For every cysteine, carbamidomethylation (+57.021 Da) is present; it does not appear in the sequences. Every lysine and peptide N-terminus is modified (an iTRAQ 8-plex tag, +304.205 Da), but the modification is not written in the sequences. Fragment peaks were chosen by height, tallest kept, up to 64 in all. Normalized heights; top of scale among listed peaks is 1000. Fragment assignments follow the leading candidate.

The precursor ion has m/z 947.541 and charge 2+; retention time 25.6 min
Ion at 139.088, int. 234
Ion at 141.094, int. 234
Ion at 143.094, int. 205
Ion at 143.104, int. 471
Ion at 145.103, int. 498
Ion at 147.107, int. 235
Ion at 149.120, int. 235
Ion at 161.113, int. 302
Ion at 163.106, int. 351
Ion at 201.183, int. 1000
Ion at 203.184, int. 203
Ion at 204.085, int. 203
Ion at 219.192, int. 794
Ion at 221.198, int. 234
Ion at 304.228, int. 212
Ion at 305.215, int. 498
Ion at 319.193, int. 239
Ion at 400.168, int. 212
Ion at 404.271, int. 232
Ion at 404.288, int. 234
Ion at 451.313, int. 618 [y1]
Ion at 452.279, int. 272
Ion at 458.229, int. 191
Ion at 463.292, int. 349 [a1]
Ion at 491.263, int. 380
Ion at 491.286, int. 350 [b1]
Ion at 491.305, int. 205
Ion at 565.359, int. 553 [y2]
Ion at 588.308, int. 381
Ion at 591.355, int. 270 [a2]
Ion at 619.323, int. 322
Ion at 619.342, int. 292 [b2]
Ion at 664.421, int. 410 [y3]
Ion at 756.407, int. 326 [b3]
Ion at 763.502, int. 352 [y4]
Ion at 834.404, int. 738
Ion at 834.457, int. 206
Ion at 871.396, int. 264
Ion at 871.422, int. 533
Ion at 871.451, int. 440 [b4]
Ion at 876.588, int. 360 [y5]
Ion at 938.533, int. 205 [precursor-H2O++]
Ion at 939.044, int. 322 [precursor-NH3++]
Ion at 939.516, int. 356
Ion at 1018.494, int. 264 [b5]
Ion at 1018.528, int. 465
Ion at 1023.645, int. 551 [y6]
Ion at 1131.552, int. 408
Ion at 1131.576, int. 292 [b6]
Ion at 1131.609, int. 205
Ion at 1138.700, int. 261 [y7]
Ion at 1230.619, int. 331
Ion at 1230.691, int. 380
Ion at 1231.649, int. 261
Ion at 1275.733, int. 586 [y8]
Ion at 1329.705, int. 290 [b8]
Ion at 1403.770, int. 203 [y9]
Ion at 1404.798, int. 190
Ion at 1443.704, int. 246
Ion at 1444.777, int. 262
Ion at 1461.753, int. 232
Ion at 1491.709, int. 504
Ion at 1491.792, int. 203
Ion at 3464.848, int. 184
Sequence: WQHDFLVVNK
Posterior probability: 0.99
Mods: only the fixed ones
Calculated mass: 1893.0722 Da
Matched intensity: 33%
Backbone bonds with an ion: 9 of 9
Observed mass: 1893.067 Da
Stretches of unproven order: none

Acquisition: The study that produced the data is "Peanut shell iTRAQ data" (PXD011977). The sample was taken from Arachis hypogaea. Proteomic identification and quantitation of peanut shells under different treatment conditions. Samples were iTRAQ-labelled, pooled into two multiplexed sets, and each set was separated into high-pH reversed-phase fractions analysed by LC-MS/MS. Sample conditions: run type: fraction series; material: shell; extract: high-pH reversed-phase peptide fraction; itraq channels: mixed treatment conditions. The digest was prepared with trypsin. The mass spectrometer was TripleTOF 5600.